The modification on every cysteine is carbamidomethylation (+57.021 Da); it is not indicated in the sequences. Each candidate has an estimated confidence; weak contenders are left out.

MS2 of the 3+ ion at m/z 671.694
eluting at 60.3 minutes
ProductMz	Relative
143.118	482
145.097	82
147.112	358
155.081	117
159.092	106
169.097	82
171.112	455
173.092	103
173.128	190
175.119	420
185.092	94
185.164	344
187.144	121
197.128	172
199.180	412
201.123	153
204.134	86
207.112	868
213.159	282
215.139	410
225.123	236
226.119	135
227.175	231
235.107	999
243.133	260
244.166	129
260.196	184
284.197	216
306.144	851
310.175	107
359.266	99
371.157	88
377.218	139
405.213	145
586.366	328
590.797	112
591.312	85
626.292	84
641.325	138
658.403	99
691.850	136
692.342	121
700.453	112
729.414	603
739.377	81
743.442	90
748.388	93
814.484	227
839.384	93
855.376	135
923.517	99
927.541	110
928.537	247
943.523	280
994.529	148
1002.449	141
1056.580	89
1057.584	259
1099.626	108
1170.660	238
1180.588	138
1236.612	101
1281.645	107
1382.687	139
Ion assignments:
  147.112 y1+
  207.112 a2+
  235.107 b2+
  260.196 y2+
  306.144 b3+
  359.266 y3+
  371.157 internal PSAD
  377.218 a4+
  405.213 b4+
  590.797 y12++
  641.325 y13++
  691.850 y14++
  729.414 y7+
  739.377 y15-H2O++
  748.388 y15++
  994.529 y10+
  1180.588 y12+
  1281.645 y13+
  1382.687 y14+
Sequence: AYAVILTTGEAGHPSADVLK
Certainty: 99%
Modifications: none
Molecular formula: C90H145N23O29
Intensity explained: 39%
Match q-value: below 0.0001
Protein: Receptor-type tyrosine-protein phosphatase eta (PTPRJ, Q12913)
Taxon: Homo sapiens
Likely also present: AVLENNLGAAVLR, charge 2, m/z 670.39; its peaks: b2+ 171.112, y1+ 175.119, b3+ 284.197, y6+ 586.366, y9+ 927.541, y10+ 1056.580

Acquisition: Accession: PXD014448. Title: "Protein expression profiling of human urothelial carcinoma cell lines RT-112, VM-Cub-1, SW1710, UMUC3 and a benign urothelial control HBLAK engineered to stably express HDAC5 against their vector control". Sample from Homo sapiens. Sample details: strain: SW1710; material: cultured cells; genotype: HDAC5 overexpression (lentiviral); health: urothelial carcinoma; medium: DMEM GlutaMAX with 10% fetal calf serum. Digestion: trypsin. Acquired on Q Exactive with HCD.